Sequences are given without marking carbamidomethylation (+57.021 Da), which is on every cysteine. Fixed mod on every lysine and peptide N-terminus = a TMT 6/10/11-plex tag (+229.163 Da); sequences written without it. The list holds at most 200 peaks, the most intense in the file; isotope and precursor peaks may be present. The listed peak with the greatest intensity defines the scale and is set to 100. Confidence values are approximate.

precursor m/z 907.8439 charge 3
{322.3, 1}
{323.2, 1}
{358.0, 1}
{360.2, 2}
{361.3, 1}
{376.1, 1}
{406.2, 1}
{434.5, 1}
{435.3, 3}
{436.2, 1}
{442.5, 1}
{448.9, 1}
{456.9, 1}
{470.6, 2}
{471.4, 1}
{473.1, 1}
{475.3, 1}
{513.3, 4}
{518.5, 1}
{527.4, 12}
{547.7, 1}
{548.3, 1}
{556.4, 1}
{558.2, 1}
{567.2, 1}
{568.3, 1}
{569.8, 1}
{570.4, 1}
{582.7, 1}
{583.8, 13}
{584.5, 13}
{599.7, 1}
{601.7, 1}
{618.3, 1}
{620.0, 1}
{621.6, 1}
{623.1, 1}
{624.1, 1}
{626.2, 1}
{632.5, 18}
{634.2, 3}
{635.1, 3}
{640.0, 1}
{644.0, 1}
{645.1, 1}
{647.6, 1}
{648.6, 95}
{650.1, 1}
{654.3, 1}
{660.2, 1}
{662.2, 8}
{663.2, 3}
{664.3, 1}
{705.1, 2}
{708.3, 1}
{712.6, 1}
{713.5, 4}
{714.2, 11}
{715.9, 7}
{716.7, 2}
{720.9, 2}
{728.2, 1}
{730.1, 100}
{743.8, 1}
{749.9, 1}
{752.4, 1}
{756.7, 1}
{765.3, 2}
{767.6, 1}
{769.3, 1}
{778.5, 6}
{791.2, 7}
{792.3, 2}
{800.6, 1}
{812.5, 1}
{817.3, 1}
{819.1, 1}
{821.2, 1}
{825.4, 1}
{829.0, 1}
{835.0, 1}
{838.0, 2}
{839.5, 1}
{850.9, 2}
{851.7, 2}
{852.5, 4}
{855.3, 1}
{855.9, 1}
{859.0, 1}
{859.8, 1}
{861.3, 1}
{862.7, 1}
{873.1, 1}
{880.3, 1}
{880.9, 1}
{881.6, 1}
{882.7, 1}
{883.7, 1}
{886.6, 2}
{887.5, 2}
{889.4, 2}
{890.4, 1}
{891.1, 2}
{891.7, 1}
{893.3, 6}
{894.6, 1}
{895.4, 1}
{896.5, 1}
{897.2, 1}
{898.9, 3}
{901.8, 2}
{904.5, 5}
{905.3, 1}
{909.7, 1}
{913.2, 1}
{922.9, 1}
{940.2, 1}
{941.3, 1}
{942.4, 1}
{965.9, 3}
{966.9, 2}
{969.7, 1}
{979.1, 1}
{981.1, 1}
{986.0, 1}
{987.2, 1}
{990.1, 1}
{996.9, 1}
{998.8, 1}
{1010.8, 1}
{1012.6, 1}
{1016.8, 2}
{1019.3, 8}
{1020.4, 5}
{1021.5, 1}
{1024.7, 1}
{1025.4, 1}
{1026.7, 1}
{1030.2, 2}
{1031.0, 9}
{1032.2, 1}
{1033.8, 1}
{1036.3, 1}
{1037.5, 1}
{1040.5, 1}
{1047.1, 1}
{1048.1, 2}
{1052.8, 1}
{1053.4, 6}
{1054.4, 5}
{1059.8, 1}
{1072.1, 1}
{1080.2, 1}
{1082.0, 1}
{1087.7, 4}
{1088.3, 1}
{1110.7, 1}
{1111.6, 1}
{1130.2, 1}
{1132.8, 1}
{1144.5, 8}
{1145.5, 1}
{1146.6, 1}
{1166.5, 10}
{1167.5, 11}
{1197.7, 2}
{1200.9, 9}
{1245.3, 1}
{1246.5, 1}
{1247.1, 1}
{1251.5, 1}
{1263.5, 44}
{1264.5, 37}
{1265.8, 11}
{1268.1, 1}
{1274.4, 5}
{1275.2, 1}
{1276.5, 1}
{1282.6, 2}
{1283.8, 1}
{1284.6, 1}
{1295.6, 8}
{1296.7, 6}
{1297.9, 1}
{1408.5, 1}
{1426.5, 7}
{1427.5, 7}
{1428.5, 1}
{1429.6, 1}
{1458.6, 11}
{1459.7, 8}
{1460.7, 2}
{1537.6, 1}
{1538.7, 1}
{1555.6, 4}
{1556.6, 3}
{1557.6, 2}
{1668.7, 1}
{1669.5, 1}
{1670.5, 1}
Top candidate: VRVPTTGIIEYPFDLENIIFR
Assignment confidence: near certain
PTMs: only the fixed ones
Calculated mass: 2720.5104 Da
Bonds covered: 10 of 20
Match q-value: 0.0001
Peak labels: b11(2+) = 730.1 | b10(2+) = 648.6 | y10 = 1263.5 | y10 M+1 = 1264.5 | y10(2+) = 632.5 | b9(2+) or y9(2+) = 583.8 | b8(2+) = 527.4 | b11 = 1458.6 | b20-NH3(2+) = 1265.8 | y11(2+) = 714.2 | b9 or y9 = 1166.5 | b16(2+) = 1031.0 | b19(2+) = 1200.9 | y5 = 662.2 | b11 M+1 = 1459.7 | y8 = 1019.3 | b10 = 1295.6 | y11 M+1 = 1427.5 | y11 = 1426.5 | y6 = 791.2 | b8 = 1053.4 | b10 M+1 = 1296.7 | y7 = 904.5 | y8 M+1 = 1020.4 | b17(2+) = 1087.7 | b15(2+) = 965.9 | b7(2+) = 470.6 | y6 M+1 = 792.3 | y7 M+1 = 905.3

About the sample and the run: The origin of the sample is Mus musculus. Enzyme used for proteolysis: trypsin. Ions fragmented via CID. Fragment tolerance: 0.5 m/z.